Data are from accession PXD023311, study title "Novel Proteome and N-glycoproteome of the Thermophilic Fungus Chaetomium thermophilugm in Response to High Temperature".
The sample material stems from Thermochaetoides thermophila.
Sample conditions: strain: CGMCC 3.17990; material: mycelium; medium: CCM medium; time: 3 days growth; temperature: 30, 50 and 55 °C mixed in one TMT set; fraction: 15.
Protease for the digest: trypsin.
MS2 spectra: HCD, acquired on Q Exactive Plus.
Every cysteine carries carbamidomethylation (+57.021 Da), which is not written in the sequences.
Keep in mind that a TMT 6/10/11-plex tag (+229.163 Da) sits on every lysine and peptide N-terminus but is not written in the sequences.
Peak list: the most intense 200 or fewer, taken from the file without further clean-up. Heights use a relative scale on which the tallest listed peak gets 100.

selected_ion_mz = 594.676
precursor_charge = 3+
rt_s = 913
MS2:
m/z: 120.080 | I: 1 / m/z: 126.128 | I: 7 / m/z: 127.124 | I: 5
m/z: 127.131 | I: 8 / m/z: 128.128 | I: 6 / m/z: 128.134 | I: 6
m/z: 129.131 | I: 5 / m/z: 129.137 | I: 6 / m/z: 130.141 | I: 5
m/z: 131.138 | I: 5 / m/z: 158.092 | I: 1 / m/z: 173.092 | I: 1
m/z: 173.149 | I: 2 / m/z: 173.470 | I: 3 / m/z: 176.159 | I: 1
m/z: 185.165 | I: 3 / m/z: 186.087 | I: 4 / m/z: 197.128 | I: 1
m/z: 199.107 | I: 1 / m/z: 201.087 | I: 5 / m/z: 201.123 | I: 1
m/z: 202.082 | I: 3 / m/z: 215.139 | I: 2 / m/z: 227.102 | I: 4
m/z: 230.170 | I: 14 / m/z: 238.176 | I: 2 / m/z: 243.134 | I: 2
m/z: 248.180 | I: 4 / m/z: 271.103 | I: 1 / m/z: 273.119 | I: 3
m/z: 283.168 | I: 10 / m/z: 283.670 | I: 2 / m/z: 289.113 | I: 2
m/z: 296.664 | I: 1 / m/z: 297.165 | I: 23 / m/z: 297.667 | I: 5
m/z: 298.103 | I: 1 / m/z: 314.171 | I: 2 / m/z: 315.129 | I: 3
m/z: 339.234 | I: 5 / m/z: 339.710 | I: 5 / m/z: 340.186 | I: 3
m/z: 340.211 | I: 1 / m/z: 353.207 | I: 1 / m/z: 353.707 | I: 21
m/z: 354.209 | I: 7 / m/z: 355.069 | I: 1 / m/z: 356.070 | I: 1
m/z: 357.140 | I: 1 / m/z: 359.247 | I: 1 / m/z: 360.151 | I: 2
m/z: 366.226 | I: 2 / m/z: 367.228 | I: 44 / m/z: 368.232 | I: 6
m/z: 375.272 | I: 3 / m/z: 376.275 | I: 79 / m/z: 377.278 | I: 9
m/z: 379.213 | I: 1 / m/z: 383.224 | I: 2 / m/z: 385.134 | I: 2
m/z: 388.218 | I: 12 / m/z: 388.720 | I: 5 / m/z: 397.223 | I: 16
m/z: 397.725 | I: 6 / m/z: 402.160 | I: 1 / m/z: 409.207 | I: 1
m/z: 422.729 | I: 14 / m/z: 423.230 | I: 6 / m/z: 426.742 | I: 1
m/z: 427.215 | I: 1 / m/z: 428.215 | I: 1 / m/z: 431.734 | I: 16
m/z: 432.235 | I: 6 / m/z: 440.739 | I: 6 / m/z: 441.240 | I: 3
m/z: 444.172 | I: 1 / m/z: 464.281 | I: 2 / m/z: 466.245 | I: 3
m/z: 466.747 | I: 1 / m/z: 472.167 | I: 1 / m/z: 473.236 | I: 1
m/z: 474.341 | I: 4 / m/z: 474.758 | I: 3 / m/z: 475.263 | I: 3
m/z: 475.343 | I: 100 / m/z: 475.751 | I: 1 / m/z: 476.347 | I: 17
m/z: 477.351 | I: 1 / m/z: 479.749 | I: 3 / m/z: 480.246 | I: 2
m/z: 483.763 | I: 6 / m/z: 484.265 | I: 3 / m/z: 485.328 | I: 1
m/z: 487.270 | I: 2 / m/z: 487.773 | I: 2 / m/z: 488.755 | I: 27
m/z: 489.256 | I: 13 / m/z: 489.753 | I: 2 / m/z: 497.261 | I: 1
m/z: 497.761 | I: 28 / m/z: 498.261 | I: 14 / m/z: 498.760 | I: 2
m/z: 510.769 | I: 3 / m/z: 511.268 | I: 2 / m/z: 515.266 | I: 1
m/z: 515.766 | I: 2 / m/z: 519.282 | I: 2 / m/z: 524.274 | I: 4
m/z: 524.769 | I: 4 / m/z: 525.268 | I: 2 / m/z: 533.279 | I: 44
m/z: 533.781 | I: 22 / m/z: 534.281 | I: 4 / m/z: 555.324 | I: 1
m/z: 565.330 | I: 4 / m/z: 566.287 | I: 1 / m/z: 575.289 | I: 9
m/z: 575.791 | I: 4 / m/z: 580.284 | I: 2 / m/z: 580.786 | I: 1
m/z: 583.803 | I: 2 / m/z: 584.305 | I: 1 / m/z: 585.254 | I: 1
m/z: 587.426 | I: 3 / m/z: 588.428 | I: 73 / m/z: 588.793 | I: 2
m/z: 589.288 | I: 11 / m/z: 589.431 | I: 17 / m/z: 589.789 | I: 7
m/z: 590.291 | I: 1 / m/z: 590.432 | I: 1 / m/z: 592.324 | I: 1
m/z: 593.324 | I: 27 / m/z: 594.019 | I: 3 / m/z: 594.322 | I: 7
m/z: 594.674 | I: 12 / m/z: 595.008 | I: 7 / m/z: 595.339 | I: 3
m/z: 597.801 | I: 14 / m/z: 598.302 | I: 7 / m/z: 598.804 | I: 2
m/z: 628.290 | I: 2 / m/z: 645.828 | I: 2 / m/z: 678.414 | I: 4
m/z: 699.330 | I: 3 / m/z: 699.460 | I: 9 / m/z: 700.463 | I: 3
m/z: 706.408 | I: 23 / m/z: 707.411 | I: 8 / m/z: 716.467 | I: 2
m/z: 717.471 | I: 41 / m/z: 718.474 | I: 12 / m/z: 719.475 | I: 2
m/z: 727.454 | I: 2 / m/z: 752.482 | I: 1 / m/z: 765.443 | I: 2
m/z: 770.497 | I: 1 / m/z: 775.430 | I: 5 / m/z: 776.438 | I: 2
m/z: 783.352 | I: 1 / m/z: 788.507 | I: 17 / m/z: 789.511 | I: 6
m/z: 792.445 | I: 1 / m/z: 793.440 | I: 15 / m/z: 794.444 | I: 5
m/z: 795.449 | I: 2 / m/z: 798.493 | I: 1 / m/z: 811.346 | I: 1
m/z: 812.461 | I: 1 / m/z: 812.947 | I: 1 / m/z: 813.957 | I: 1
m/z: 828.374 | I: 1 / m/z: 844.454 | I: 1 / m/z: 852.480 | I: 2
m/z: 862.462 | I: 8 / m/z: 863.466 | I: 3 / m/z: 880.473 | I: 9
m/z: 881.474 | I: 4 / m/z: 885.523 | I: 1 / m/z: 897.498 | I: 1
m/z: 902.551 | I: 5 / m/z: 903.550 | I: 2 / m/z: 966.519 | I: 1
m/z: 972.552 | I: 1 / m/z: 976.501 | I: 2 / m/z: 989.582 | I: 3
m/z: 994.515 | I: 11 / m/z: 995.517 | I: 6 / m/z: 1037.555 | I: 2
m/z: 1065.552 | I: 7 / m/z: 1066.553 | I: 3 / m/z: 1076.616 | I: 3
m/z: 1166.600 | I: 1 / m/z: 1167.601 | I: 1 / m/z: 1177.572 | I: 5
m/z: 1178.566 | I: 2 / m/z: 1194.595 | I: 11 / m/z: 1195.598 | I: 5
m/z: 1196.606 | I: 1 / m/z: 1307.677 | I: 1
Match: HPELSSNAELVK
Posterior probability: 99%
Monoisotopic mass: 1781.0089 Da | Share of listed intensity explained: 84% | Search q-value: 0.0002 | Species: Chaetomium thermophilum | Neutral mass: 1781.006 Da | Residues whose order the peaks leave open: none
Interpreted peaks:
376.28 y1
475.34 y2
238.18 y2++
588.43 y3
717.47 y4
788.51 y5
902.55 y6
989.58 y7
1076.62 y8
367.23 b1
464.28 b2
297.17 b3++
706.41 b4
353.71 b4++
793.44 b5
397.22 b5++
880.47 b6
440.74 b6++
994.52 b7
497.76 b7++
1065.55 b8
533.28 b8++
1194.60 b9
597.80 b9++
1307.68 b10
359.25 y1-NH3
699.46 y4-H2O
770.50 y5-H2O
885.52 y6-NH3
972.55 y7-NH3
775.43 b5-H2O
388.22 b5-H2O++
862.46 b6-H2O
431.73 b6-H2O++
976.50 b7-H2O
488.76 b7-H2O++
524.27 b8-H2O++
1177.57 b9-NH3
588.79 b9-H2O++
589.29 b9-NH3++
645.83 b10-NH3++
339.23 a1
565.33 a3
678.41 a4
765.44 a5
852.48 a6
966.52 a7
1037.56 a8
1166.60 a9
594.67 precursor+++
158.09 int NA-CO
173.09 int AE-CO
186.09 int NA
199.11 int PE-CO
201.09 int AE
201.12 int LS
202.08 int SN
215.14 int EL-CO
227.10 int PE
243.13 int EL
271.10 int SSN-H2O
273.12 int SNA
289.11 int SSN
314.17 int AEL
315.13 int NAE
340.19 int PEL
360.15 int SSNA
402.16 int SNAE
427.22 int PELS
428.22 int NAEL
628.29 int PELSSN
230.17 tag ion
126.13 reporter
127.12 reporter
127.13 reporter
128.13 reporter
128.13 reporter
129.13 reporter
129.14 reporter
130.14 reporter
131.14 reporter
297.67 b3++ 13C
354.21 b4++ 13C
368.23 b1 13C
377.28 y1 13C
388.72 b5-H2O++ 13C
397.73 b5++ 13C
432.24 b6-H2O++ 13C
441.24 b6++ 13C
476.35 y2 13C
477.35 y2 13C2
489.26 b7-H2O++ 13C
489.75 b7-H2O++ 13C2
498.26 b7++ 13C
498.76 b7++ 13C2
533.78 b8++ 13C
534.28 b8++ 13C2
589.43 y3 13C
589.79 b9-NH3++ 13C
590.29 b9-NH3++ 13C2
590.43 y3 13C2
595.01 precursor+++ 13C
595.34 precursor+++ 13C2
598.30 b9++ 13C
598.80 b9++ 13C2
700.46 y4-H2O 13C
707.41 b4 13C
718.47 y4 13C
719.48 y4 13C2
776.44 b5-H2O 13C
789.51 y5 13C
794.44 b5 13C
795.45 b5 13C2
863.47 b6-H2O 13C
881.47 b6 13C
903.55 y6 13C
995.52 b7 13C
1066.55 b8 13C
1167.60 a9 13C
1178.57 b9-NH3 13C
1195.60 b9 13C
1196.61 b9 13C2